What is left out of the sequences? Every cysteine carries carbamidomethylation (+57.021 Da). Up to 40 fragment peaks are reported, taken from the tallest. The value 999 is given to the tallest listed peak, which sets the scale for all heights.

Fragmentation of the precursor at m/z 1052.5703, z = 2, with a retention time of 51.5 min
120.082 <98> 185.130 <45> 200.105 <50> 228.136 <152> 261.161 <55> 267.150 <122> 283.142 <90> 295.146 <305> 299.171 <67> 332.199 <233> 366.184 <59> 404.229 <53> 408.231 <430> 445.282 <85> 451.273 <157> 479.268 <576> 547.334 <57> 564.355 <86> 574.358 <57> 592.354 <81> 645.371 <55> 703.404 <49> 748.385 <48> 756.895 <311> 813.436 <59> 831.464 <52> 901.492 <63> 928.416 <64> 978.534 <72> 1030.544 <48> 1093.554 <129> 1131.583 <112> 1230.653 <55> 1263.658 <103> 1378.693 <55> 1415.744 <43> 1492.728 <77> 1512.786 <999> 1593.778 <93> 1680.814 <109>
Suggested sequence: FFIAIPGQVTEQQQLQTR
Match confidence: near certain
Other candidates: none close
Modified residues: none
Backbone bonds with an ion: 11 of 17
Protein: Sialidase-2 (NEU2, Q9Y3R4)
Location: 101-118
Organism: Homo sapiens
Observed mass: 2103.126 Da
Order taken from the database: G7-Q8, Q14-L15, Q16-R18
Peak labels:
120.082 <98>(imm F) 185.130 <45>(internal IA) 200.105 <50>(unknown) 228.136 <152>(internal QV) 261.161 <55>(internal FI) 267.150 <122>(a2+) 283.142 <90>(internal PGQ) 295.146 <305>(b2+) 299.171 <67>(unknown) 332.199 <233>(internal FIA) 366.184 <59>(unknown) 404.229 <53>(y3+) 408.231 <430>(b3+) 445.282 <85>(internal FIAI) 451.273 <157>(a4+) 479.268 <576>(b4+) 547.334 <57>(unknown) 564.355 <86>(a5+) 574.358 <57>(unknown) 592.354 <81>(b5+) 645.371 <55>(y5+) 703.404 <49>(unknown) 748.385 <48>(y13-NH3++) 756.895 <311>(y13++) 813.436 <59>(y14++) 831.464 <52>(unknown) 901.492 <63>(y7+) 928.416 <64>(unknown) 978.534 <72>(unknown) 1030.544 <48>(y8+) 1093.554 <129>(unknown) 1131.583 <112>(y9+) 1230.653 <55>(y10+) 1263.658 <103>(unknown) 1378.693 <55>(unknown) 1415.744 <43>(y12+) 1492.728 <77>(unknown) 1512.786 <999>(y13+) 1593.778 <93>(unknown) 1680.814 <109>(unknown)

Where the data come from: This one is from Homo sapiens. Acquired with HCD fragmentation.